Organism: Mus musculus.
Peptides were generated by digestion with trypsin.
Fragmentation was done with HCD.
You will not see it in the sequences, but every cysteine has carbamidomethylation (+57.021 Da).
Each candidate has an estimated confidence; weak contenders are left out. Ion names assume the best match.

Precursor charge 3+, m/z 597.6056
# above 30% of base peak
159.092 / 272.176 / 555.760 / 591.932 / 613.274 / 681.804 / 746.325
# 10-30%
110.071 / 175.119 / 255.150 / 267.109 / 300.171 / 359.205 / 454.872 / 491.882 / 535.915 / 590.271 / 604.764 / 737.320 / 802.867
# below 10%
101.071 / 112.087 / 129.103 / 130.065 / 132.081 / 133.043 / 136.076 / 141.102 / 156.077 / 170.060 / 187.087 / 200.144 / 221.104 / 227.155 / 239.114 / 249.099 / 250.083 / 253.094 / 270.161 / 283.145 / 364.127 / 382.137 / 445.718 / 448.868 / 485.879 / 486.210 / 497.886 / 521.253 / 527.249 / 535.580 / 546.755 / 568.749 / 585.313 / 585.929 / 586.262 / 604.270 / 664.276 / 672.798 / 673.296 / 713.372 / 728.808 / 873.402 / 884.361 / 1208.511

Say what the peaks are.
Imm-Q 101.071
Imm-H 110.071
Imm-R-NH3 112.087
Imm-C(cam) 133.043
Imm-Y 136.076
Imm-W 159.092
y_1 175.119
EH-CO internal 239.114
EH-H2O internal 249.099
HN(+0.98) internal 253.094
EH internal 267.109
a_2 272.176
b_2 300.171
y_3 359.205
EHN(+0.98)-H2O internal 364.127
EHN(+0.98) internal 382.137
y_7 2+ 445.718
y_11 3+ 454.872
y_12 3+ 497.886
y_8 2+ 527.249
y_13 3+ 535.580
y_13 3+ isotope 535.915
y_9-H2O 2+ 546.755
y_9 2+ 555.760
y_5-NH3 585.313
prec-NH3 3+ 591.932
y_10-H2O 2+ 604.270
y_10-NH3 2+ 604.764
y_10 2+ 613.274
b_5-NH3 664.276
y_11-H2O 2+ 672.798
y_11-NH3 2+ 673.296
y_11 2+ 681.804
y_6-NH3 713.372
y_12-H2O 2+ 737.320
y_12 2+ 746.325
y_13 2+ 802.867
y_7-NH3 873.402
b_7-NH3 884.361
y_10-NH3 1208.511

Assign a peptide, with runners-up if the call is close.
* WIEHN(+0.98)GYCQSRPSR 0.99